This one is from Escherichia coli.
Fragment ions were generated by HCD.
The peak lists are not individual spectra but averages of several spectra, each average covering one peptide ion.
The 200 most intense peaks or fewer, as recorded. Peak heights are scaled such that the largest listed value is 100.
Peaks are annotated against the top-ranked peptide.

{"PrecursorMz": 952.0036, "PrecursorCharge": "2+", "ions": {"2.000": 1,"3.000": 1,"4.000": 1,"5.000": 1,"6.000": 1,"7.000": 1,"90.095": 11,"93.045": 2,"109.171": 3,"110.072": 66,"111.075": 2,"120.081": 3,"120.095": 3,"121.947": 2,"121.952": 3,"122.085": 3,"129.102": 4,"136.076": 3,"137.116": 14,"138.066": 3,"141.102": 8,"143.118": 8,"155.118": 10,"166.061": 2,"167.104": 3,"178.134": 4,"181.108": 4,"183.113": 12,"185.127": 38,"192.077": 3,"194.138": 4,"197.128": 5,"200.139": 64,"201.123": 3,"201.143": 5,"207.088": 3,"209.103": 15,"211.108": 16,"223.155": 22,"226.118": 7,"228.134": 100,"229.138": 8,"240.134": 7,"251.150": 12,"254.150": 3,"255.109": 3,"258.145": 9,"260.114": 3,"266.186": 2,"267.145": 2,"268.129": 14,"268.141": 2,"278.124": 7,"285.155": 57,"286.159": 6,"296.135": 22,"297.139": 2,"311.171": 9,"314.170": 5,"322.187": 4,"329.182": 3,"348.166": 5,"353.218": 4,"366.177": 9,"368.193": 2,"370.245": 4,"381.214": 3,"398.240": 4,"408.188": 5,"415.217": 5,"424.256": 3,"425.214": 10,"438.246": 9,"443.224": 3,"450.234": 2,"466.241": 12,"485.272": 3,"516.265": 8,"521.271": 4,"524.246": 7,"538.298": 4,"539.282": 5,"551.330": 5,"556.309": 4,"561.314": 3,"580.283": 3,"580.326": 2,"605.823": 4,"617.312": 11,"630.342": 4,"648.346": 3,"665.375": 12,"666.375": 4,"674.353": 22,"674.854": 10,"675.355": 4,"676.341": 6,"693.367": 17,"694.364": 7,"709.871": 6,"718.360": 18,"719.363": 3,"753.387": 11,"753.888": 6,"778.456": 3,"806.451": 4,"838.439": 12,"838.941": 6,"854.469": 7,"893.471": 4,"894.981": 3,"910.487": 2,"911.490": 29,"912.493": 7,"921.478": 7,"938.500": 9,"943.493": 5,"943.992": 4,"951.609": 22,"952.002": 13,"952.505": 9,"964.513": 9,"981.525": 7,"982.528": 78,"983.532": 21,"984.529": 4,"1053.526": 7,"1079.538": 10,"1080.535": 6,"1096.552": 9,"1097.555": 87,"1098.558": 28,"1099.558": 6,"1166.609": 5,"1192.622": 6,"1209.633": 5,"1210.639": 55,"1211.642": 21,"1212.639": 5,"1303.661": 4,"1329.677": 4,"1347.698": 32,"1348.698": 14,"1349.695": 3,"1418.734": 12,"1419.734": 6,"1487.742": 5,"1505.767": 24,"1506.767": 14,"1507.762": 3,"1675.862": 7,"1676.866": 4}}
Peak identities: y1 +R(+10.01) (185.13), y2 +E (314.17), y3 +T (415.22), y4 +T (516.27), y5 +T (617.31), y6 +T (718.36), y7 +K(+8.01) (854.47), y8 +G (911.49), y9 +A (982.53), y10 +D (1097.56), y11 +I (1210.64), y11^2 (605.82), y12 +H (1347.70), y12^2 (674.35), y13 +A (1418.73), y13^2 (709.87), y14 +S (1505.77), y14^2 (753.39), y16 +GI (1675.86), y16^2 (838.44), y17^2 +I (894.98), b2 +NI (228.13), b3 +G (285.16), b4 +I (398.24), b5 +S (485.27), b6 +A (556.31), b7 +H (693.37), b8 +I (806.45), b9 +D (921.48), y8-H2O (893.47), y9-H2O (964.51), y10-H2O (1079.54), y11-H2O (1192.62), y12-H2O (1329.68), y14-H2O (1487.74), b2-NH3 (211.11), b3-H2O (267.15), b3-NH3 (268.13), b4-NH3 (381.21), b6-H2O (538.30), b6-NH3 (539.28), b7-NH3 (676.34), a2 (200.14), a4 (370.25), a7 (665.38), a8 (778.46), precursor-NH3^2 (943.49), precursor^2 (952.00), int(AH-CO) (181.11), int(IS-H2O) (183.11), int(GK(+8.01)) (194.14), int(IS) (201.12), int(AH) (209.10), int(HI-CO) (223.16), int(GIS-H2O) (240.13), int(HI) (251.15), int(GIS) (258.15), int(SAH-H2O) (278.12), int(SAH) (296.14), int(AHI) (322.19), int(GISA) (329.18), int(HID) (366.18), immonium H (110.07), immonium H isotope (111.08), a2 isotope (201.14), b2 isotope (229.14), b3 isotope (286.16), int(SAH) isotope (297.14), a7 isotope (666.38), y12^2 isotope (674.85), y12^2 2nd isotope (675.36), b7 isotope (694.36), y6 isotope (719.36), y14^2 isotope (753.89), y16^2 isotope (838.94), y8 isotope (912.49), precursor-NH3^2 isotope (943.99), precursor^2 isotope (952.51), y9 isotope (983.53), y9 2nd isotope (984.53), y10-H2O isotope (1080.54), y10 isotope (1098.56), y10 2nd isotope (1099.56), y11 isotope (1211.64), y11 2nd isotope (1212.64), y12 isotope (1348.70), y12 2nd isotope (1349.70), y13 isotope (1419.73), y14 isotope (1506.77), y14 2nd isotope (1507.76), y16 isotope (1676.87)
Candidates:
1) NIGISAHIDAGK(+8.01)TTTTER(+10.01), probability 99%
Calculated monoisotopic mass: 1901.9926 Da; Matched intensity: 82%; Residues the ladder does not order: none